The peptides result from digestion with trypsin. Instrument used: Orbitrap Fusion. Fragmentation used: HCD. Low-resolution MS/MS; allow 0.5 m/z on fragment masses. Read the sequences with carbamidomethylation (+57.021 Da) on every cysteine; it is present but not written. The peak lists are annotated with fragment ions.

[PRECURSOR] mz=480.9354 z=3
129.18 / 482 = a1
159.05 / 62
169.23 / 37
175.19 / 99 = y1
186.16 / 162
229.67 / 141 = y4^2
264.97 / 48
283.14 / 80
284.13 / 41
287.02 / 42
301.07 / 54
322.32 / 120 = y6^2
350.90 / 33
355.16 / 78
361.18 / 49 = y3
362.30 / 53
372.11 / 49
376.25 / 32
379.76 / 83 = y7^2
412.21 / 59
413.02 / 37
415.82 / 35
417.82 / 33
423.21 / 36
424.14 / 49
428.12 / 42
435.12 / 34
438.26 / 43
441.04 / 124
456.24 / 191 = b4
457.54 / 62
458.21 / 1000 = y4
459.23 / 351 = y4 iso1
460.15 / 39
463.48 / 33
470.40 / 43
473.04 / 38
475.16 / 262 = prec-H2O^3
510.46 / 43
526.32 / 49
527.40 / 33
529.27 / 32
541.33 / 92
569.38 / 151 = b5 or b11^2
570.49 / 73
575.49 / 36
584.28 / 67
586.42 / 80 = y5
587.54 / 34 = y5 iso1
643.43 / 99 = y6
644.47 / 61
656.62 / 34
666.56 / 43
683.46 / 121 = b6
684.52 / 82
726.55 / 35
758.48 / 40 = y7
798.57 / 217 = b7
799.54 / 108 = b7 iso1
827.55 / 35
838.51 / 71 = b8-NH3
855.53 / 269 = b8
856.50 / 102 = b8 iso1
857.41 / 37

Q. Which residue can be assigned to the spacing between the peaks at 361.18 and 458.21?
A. With a residue mass of 97.05, proline (P) matches the gap of 97.03.

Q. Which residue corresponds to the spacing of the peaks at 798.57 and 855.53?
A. A difference of 56.96 is observed; it matches glycine (G), residue mass 57.02.

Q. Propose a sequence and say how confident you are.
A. RVVTLNDGKPGER (secure)

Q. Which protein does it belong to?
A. Formate dehydrogenase (fdh3B, Q84FZ7), residues 37 to 49.

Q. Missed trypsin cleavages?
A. Missed cleavages: 1; C-terminal to R1.